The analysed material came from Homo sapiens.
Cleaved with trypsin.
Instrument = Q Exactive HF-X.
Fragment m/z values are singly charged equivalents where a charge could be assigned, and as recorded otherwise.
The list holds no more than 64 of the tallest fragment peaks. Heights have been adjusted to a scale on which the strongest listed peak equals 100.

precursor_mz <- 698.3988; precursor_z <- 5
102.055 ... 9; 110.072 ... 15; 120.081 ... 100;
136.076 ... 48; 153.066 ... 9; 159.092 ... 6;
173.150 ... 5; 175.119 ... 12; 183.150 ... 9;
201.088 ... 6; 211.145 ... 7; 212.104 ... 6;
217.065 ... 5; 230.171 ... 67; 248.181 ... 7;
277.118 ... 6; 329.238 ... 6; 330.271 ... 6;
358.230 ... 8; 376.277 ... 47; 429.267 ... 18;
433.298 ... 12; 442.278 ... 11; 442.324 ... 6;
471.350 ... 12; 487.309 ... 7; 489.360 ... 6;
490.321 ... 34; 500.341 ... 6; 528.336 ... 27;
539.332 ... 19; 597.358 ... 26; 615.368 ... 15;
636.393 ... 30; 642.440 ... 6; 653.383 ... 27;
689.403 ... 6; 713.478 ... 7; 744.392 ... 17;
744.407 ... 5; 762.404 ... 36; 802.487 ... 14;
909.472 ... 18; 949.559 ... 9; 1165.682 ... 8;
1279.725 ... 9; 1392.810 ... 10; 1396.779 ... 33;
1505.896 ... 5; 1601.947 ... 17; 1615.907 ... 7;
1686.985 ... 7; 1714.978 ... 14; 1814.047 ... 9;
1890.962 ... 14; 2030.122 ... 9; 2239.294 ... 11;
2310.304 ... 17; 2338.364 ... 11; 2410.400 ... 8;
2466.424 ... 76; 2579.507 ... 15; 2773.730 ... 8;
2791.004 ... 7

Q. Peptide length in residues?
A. 25 residues long.

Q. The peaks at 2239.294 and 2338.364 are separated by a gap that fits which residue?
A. The spacing of 99.070 matches valine (V), whose residue mass is 99.068.

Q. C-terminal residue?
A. Lysine, written K.

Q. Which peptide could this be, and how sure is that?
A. [TMT6plex]-QAVSM[Oxidation]FLGAVEEAK[TMT6plex]K[TMT6plex]EGGTVVYGGK[TMT6plex], very high, 99%

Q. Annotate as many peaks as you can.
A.
376.277	y1 +K[TMT6plex]
433.298	y2 +G
490.321	y3 +G
653.383	y4 +Y
2239.294	y15
2338.364	y16 +V
2466.424	y18 +GA
2579.507	y19 +L
358.230	b1 +[TMT6plex]-Q
429.267	b2 +A
528.336	b3 +V
615.368	b4 +S
762.404	b5 +M[Oxidation]
909.472	b6 +F
597.358	b4-H2O
744.392	b5-H2O
500.341	a3
201.088	internal EA
487.309	internal K[TMT6plex]E
102.055	imm E
120.081	imm F
136.076	imm Y
230.171	intact tag

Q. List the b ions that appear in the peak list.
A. b1, b2, b3, b4, b5 and b6.